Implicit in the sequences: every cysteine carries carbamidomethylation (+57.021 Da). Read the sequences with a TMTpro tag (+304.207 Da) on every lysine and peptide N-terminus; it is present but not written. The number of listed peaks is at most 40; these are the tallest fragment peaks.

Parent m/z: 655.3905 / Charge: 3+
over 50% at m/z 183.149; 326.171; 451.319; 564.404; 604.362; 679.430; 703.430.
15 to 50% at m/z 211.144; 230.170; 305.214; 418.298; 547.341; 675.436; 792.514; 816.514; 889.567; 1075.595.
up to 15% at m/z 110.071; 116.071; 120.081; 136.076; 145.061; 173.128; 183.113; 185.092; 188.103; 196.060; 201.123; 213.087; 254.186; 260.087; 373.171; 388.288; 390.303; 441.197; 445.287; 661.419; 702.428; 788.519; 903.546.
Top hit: IEGVLSGDPLDLK - confident, 99%
Modified residues: only the fixed ones | Elemental formula: C76[13C]14H152N16[15N]4O27 | Precursor mass error: +0.5 ppm | Matched intensity: 91% | Bond coverage: 11 of 12 | Species: Homo sapiens | Precursor neutral mass: 1963.150 Da | Stretches of unproven order: G7-D8
Marked peaks: 145.061 is internal-SG | 173.128 is internal-LS-CO | 183.113 is internal-LS-H2O | 183.149 is internal-PL-CO | 185.092 is internal-DP-CO | 201.123 is internal-LS | 211.144 is internal-PL | 213.087 is internal-DP | 260.087 is internal-SGD | 305.214 is cleaved tag | 326.171 is internal-DPL | 373.171 is internal-LSGD | 390.303 is a(1) | 418.298 is b(1) | 441.197 is internal-DPLD | 445.287 is y(5)^2+ | 451.319 is y(1) | 547.341 is b(2) | 564.404 is y(2) | 604.362 is b(3) | 661.419 is y(3)-H2O | 675.436 is a(4) | 679.430 is y(3) | 703.430 is b(4) | 788.519 is a(5) | 792.514 is y(4) | 816.514 is b(5) | 889.567 is y(5) | 903.546 is b(6) | 1075.595 is b(8)

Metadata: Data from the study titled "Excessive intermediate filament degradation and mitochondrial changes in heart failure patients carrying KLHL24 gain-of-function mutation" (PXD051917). Sample from Homo sapiens. Peptides were generated by digestion with trypsin. The peptide ions were fragmented by HCD; the mass spectrometer was Orbitrap Exploris 480.